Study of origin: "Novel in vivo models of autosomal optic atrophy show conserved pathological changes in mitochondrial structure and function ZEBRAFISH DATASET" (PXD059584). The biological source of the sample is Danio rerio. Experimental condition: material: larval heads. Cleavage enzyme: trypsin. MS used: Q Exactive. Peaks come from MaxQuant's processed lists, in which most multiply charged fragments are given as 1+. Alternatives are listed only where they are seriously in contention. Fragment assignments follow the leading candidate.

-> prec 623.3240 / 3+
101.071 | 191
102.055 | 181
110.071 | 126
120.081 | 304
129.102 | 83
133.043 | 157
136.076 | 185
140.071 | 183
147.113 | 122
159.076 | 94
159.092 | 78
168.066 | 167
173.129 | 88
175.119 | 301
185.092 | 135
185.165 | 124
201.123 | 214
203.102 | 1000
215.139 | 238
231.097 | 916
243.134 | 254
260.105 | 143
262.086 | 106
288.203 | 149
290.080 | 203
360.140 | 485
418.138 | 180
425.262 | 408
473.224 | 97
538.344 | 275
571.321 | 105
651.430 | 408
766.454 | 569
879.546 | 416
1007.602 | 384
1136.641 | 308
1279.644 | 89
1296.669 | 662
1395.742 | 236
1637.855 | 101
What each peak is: {"y1 +R": 175.119, "y2 +L": 288.203, "y3 +H": 425.262, "y4 +L": 538.344, "y5 +L": 651.430, "y6 +D": 766.454, "y7 +L": 879.546, "y8 +Q": 1007.602, "y9 +E": 1136.641, "y10 +C[Carbamidomethyl]": 1296.669, "y11 +V": 1395.742, "y13 +EL": 1637.855, "b2 +TE": 231.097, "b3 +E": 360.140, "b4 +L": 473.224, "y10-NH3": 1279.644, "a2": 203.102, "internal EL-CO": 215.139, "internal EL": 243.134, "internal VC[Carbamidomethyl]": 260.105, "internal C[Carbamidomethyl]E-CO": 262.086, "internal C[Carbamidomethyl]E": 290.080, "internal C[Carbamidomethyl]EQ": 418.138, "immonium Q": 101.071, "immonium E": 102.055, "immonium H": 110.071, "immonium C(cam)": 133.043}
Peptide call: TEELVC[Carbamidomethyl]EQLDLLHLR
Reliability: high
Mods: carbamidomethylation on C6
Molecular formula: C80H134N22O27S
Monoisotopic mass: 1866.9509 Da
Precursor error: -0.4 ppm
From protein: ATP-binding cassette sub-family E member 1 isoform X1 (abce1, A0AC58IJC2)
Residues: 196-210
Protein's organism: Danio rerio